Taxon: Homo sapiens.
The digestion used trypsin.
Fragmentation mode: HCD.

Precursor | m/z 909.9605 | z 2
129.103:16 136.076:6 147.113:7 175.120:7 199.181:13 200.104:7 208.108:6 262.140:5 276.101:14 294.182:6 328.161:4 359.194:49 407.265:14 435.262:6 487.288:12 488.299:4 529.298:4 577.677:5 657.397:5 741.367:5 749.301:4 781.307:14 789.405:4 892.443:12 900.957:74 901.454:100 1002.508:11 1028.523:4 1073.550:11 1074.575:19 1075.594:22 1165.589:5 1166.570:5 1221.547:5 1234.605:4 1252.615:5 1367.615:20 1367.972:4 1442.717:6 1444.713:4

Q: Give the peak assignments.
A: precursor-NH3++ at 901.454; precursor-H2O++ at 900.957; y3 at 359.194; y12 at 1367.615; y1-H2O at 129.103; y4 at 487.288; y9 at 1002.508; y1 at 147.113; immonium Y at 136.076; b13-H2O at 1442.717; b4-NH3 at 435.262; b2-H2O at 208.108; y11 at 1252.615; y10 at 1165.589; y6 at 657.397; y2 at 262.140; y11-H2O at 1234.605

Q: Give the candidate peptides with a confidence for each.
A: QPLIDSYSEEGLKPDK, 99%

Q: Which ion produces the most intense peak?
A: That peak, m/z 901.454, is precursor-NH3++: the whole peptide after loss of ammonia.

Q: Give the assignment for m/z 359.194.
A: m/z: 359.194 | Ion: y3 | Description: the last 3 residues (PDK), charge 1+

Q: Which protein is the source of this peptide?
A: Phosphatidylcholine translocator ABCB4 (ABCB4, P21439), residues 1014 to 1029.

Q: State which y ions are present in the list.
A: y1, y2, y3, y4, y6, y9, y10, y11 and y12.